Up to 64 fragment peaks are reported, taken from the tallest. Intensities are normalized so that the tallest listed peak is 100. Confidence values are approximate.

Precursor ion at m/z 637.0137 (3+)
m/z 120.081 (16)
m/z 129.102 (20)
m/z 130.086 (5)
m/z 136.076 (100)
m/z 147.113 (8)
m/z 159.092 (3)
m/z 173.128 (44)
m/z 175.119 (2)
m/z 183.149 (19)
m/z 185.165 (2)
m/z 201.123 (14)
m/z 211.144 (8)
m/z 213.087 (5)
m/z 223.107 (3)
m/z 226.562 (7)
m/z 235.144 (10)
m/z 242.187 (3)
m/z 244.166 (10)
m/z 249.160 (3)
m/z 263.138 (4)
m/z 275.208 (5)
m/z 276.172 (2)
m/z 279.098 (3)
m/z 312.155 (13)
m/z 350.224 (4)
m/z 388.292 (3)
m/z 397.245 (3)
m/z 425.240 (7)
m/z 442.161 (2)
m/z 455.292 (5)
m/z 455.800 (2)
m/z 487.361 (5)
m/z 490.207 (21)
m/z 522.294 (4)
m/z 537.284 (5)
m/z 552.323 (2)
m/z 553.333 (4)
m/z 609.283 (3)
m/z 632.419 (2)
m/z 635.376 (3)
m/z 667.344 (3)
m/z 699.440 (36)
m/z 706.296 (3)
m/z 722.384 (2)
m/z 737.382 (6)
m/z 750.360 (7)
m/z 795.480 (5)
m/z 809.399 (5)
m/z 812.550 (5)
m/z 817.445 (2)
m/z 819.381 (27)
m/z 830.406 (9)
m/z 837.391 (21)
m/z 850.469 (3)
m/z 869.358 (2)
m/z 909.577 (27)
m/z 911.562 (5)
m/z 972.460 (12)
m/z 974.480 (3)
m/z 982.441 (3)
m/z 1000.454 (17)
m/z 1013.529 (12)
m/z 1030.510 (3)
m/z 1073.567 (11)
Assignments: 147.113 -> y1 | 275.208 -> y2 | 388.292 -> y3 | 487.361 -> y4 | 699.440 -> y6 | 350.224 -> y6^2+ | 909.577 -> y8 | 455.292 -> y8^2+ | 490.207 -> b4 | 750.360 -> b6 | 837.391 -> b7 | 1000.454 -> b8 | 129.102 -> y1-H2O | 130.086 -> y1-NH3 | 819.381 -> b7-H2O | 982.441 -> b8-H2O | 809.399 -> b14-NH3^2+ | 972.460 -> a8 | 173.128 -> LS-CO internal | 183.149 -> PL-CO internal | 201.123 -> LS internal | 211.144 -> PL internal | 213.087 -> PD internal | 242.187 -> LK internal | 312.155 -> PDV internal | 425.240 -> LPDV internal | 522.294 -> PLPDV internal | 553.333 -> PDVLK internal | 635.376 -> PLPDVL internal | 120.081 -> Imm-F | 136.076 -> Imm-Y
Top hit: SRMDFLSYPLPDVLKK
Chance of being right: 0.99
Modifications: none
Precursor error: +0.7 ppm
Intensity explained: 76%
Cleavages seen: 9 of 15
Source protein: Transglutaminase-like enzyme, predicted cysteine protease (Ferpe_2004, H9UEV9)
Residues: 2-17
Taxon: Fervidobacterium pennivorans
Precursor neutral mass: 1908.019 Da

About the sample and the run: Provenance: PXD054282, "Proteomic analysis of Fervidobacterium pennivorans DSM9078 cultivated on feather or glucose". Species sampled: Fervidobacterium pennivorans DSM 9078. Sample details: strain: DSM 9078; genome: CP003260. Protein cleavage by trypsin. Instrument of acquisition: Orbitrap Exploris 480.